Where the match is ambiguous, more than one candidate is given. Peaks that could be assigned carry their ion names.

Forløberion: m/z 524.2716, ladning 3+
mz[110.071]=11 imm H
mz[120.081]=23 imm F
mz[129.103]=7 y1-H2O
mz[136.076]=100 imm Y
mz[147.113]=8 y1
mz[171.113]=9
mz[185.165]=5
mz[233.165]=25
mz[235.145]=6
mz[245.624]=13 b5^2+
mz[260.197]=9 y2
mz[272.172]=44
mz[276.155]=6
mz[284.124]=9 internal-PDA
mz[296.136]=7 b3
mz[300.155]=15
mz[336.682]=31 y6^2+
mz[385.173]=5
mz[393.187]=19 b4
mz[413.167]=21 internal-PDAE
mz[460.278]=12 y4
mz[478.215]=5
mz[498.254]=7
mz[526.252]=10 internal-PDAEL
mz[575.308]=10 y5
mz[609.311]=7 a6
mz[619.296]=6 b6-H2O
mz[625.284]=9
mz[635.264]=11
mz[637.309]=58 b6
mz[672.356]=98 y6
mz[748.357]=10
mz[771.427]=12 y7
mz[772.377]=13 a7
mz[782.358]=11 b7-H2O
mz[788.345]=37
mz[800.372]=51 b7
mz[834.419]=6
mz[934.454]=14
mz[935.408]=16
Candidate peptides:
#1 HTGPPFYVPDAELK: confident, 99%
Modifications: none; Chemical formula: C74H107N17O21; Precursor error: +6.5 ppm; Neutral mass: 1569.793 Da; Order not fixed by the main ion series: H1-G3, A11-E12
Looks chimeric with: LFYFSDEK/2 at m/z 524.75, with y2 at 276.155; y4 at 478.215; y5 at 625.284; y6 at 788.345; y7 at 935.408

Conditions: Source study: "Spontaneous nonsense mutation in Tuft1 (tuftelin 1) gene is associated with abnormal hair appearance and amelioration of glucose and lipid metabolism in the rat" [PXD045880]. The specimen is from Rattus norvegicus. Sample details: strain: BXH6 recombinant inbred; material: liver; genotype: wild type. The enzyme used for digestion was trypsin. Which instrument and fragmentation? Orbitrap Exploris 480 and HCD.